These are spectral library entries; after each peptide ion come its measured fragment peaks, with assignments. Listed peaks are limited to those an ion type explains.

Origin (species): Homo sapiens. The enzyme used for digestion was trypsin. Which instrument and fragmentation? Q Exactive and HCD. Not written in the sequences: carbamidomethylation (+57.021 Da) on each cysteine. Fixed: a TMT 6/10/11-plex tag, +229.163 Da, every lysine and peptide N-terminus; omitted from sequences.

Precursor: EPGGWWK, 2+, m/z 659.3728
102.055 4 imm E
159.091 4 imm W
212.103 3 int PGG
230.170 100 whole tag
331.218 22 a1
359.213 32 b1
376.276 46 y1
398.183 3 int PGGW
513.286 8 b3
545.332 4 y2-NH3
562.357 14 y2
570.302 3 b4
748.438 3 y3
756.387 3 b5
805.453 3 y4
862.474 4 y5
959.530 22 y6
Estimated probability: 99%

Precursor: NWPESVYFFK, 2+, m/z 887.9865
120.081 13 imm F
136.076 6 imm Y
159.092 13 imm W
230.171 100 whole tag
314.137 4 int PES
316.219 12 a1
344.214 67 b1
376.277 49 y1
502.299 32 a2
523.346 19 y2
530.294 32 b2
670.417 19 y3
728.396 4 a4
756.383 7 b4
815.428 4 a5
833.469 19 y4
843.420 11 b5
932.541 5 y5
942.490 9 b6
1019.587 8 y6
1105.564 6 b7
1245.677 25 y8
1252.618 4 b8
1431.739 6 y9
Estimated probability: 99%

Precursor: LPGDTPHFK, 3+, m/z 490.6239
110.072 65 imm H
207.124 10 int PH-CO
230.171 100 whole tag
235.120 20 int PH
270.110 6 int PGD
285.136 3 int HF
315.259 24 a1
330.708 26 y3++
343.255 53 b1
376.277 53 y1
379.234 6 y4++
497.331 13 b3
523.346 83 y2
612.358 61 b4
660.405 22 y3
685.412 11 a5
695.389 10 b5-H2O
713.404 37 b5
Estimated probability: 99%